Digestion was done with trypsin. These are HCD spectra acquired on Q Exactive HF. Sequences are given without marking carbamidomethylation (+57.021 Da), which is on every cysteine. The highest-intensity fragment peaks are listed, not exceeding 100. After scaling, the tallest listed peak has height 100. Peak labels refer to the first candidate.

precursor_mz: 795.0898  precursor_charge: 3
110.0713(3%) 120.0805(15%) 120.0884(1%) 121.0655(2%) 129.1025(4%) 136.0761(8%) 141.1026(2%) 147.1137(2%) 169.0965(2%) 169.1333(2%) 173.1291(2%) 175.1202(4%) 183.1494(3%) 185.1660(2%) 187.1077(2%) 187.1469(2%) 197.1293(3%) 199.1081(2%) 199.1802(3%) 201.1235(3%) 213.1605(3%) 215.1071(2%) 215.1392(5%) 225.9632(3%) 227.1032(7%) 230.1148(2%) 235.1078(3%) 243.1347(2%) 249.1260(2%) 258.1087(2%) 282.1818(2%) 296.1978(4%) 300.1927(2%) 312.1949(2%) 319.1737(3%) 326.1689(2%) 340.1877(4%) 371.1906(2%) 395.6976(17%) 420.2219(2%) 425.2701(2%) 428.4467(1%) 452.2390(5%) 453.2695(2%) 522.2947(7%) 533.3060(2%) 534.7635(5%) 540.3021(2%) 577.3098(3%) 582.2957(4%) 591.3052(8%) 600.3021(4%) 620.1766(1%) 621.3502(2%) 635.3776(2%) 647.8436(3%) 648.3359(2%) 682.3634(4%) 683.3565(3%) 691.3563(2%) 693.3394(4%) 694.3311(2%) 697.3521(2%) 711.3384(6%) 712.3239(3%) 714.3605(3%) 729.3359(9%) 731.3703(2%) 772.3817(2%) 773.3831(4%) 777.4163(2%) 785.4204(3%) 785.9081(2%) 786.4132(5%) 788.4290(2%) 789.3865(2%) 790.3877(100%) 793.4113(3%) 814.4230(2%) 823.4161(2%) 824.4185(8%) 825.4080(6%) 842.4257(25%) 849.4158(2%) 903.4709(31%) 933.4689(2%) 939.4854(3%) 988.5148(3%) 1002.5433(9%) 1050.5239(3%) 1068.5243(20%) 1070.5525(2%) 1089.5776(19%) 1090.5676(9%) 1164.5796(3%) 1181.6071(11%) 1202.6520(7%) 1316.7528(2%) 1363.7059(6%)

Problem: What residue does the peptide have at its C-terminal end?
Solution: R, that is, arginine.

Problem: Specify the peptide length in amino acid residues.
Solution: 21 residues long.

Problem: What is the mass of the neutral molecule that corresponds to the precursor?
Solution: 2382.248 Da; that is (m/z − 1.00728) times 3.

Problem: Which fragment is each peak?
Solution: 169.10 int. SV-H2O | 173.13 int. LS-CO | 175.12 y1 | 185.17 int. VL-CO | 187.11 int. SV | 199.11 int. PE-CO | 201.12 int. LS | 213.16 int. VL | 215.14 a2 | 227.10 int. PE | 230.11 int. TQ | 243.13 b2 | 258.11 int. QE | 282.18 int. LSV-H2O | 300.19 int. LSV | 319.17 y3 | 326.17 b3-H2O | 340.19 int. ELP | 371.19 int. QEL | 395.70 y7²⁺ | 420.22 y4 | 452.24 y8²⁺ | 453.27 int. LPEI | 533.31 y5 | 540.30 int. PEILS | 582.30 b5-H2O | 600.30 b5 | 693.34 y6 | 711.34 b6-H2O | 712.32 b6-NH3 | 729.34 b6 | 772.38 y7-H2O | 790.39 y7 | 824.42 b7-H2O | 825.41 b7-NH3 | 842.43 b7 | 903.47 y8 | 939.49 b8 | 1002.54 y9 | 1050.52 b9-H2O | 1068.52 b9 | 1089.58 y10 | 1164.58 b10-NH3 | 1181.61 b10 | 1202.65 y11 | 1363.71 b12-H2O

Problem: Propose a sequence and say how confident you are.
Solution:
1. ELTQQELPEILSVLPCLTGSR (confident, 99%)

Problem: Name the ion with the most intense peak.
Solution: The signal at m/z 790.3877 is annotated y7: the last 7 residues (PCLTGSR), charge 1+.

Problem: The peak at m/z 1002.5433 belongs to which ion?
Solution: The peak at m/z 1002.5433 is assigned to y9, which represents the last 9 residues (VLPCLTGSR), charge 1+.